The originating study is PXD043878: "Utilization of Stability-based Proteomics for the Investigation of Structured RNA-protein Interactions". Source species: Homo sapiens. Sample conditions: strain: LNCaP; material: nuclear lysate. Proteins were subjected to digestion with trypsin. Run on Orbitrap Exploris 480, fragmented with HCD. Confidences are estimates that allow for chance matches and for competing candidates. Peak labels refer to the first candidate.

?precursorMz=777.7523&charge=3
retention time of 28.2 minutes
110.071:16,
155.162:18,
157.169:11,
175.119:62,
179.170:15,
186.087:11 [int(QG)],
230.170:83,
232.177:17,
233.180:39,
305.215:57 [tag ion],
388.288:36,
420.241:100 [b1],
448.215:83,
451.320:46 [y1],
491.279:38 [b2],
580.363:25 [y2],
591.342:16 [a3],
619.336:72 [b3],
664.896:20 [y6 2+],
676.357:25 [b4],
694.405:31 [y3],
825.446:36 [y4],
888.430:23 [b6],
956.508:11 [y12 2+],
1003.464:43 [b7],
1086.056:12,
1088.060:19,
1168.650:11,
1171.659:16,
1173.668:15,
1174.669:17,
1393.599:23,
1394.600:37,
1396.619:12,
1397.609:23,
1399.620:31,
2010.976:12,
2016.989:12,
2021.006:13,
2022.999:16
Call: (+304.21)-DAQGPDDAK(+304.21)MNEK(+304.21), 99%
Molecular formula: C80[13C]21H166N20[15N]6O33S; Error: -0.3 ppm; Explained intensity: 46%; Backbone bonds with an ion: 10 of 12; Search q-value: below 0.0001; Source protein: Sister chromatid cohesion protein PDS5 homolog B (PDS5B, Q9NTI5); Taxon: Homo sapiens; Neutral mass: 2330.235 Da; Stretches of unproven order: P5-D6, A8-K9